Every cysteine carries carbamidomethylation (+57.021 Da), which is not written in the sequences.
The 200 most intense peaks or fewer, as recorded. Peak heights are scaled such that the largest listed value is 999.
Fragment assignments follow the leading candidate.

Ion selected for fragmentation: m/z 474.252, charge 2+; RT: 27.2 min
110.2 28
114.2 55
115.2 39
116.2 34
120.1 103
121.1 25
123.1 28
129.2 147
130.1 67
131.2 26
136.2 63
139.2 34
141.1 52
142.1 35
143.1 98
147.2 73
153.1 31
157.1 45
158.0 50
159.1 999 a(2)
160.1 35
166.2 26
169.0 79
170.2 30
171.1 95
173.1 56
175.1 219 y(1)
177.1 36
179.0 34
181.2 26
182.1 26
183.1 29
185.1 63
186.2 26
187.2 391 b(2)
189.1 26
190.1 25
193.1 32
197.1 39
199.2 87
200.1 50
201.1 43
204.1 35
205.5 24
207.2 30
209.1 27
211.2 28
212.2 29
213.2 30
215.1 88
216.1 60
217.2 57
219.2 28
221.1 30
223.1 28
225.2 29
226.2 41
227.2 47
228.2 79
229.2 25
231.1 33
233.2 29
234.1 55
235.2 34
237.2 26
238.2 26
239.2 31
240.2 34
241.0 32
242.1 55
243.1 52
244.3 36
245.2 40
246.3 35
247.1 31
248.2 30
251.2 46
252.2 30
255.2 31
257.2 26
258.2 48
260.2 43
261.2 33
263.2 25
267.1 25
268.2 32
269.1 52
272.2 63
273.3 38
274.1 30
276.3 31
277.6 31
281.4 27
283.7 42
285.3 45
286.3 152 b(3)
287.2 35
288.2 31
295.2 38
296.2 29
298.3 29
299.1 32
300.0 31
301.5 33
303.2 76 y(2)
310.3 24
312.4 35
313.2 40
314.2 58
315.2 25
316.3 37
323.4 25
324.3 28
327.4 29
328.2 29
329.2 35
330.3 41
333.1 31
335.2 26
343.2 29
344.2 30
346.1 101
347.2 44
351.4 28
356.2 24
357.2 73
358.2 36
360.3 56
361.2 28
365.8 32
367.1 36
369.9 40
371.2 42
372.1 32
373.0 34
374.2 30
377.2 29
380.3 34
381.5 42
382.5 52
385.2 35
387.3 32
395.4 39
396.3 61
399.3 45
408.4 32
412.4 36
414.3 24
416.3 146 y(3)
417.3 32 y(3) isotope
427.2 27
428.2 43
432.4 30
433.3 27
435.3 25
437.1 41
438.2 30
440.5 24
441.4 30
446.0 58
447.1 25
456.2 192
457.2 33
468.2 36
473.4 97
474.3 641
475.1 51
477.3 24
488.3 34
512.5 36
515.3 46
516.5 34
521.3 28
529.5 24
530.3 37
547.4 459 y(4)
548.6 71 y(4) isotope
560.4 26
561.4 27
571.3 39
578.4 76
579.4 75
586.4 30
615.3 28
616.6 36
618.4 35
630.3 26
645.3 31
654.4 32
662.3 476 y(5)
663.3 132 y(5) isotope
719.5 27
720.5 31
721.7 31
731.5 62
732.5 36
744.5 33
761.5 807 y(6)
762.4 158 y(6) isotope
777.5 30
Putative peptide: SVVDMIQR, probability 99%
Modified residues: none
Chemical formula: C39H70N12O13S
Matched intensity: 34%
Bonds covered: 6 of 7
Observed mass: 946.489 Da
Residues the ladder does not order: S1-V2

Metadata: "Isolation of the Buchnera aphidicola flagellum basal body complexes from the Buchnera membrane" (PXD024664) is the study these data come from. Sample from Buchnera aphidicola str. APS (Acyrthosiphon pisum). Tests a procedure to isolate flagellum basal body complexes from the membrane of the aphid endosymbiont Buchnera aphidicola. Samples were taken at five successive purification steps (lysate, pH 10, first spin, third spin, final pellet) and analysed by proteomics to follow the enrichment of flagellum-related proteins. Recorded for this sample: strain: APS (symbiont of Acyrthosiphon pisum); material: Buchnera cells isolated from pea aphids; host: Acyrthosiphon pisum line LSR1, 4th instar. Enzyme: trypsin. The mass spectrometer was Orbitrap Fusion. Fragment masses are of low resolution, good to about 0.5 m/z.